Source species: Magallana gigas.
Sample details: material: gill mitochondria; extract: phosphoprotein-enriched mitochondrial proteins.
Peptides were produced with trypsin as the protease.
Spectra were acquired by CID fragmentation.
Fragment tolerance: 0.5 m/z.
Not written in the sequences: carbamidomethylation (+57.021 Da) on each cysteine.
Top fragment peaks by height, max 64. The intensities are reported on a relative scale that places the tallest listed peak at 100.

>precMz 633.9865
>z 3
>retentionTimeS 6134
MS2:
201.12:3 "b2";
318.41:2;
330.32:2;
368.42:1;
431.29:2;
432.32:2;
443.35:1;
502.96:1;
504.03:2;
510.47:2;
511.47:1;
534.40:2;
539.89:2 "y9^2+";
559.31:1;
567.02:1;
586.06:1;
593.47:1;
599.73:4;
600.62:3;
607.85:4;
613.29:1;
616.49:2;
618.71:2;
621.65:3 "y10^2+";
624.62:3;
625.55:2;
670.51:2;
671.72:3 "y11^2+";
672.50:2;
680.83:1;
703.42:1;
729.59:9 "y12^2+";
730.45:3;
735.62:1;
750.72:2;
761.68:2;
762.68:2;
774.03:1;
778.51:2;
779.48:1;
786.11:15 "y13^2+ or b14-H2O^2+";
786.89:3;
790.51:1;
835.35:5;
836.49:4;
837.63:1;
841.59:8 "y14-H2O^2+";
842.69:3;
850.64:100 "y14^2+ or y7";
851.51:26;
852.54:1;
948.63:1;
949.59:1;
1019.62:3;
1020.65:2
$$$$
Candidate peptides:
- TVELDTYLDDVPVQHR: 99%
Chemical formula: C83H130N22O29; Calculated monoisotopic mass: 1898.9374 Da; Precursor error: +0.1 ppm; Bond coverage: 5 of 15; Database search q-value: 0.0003; Residues whose order the peaks leave open: T1-V2, E3-L4, L8-R16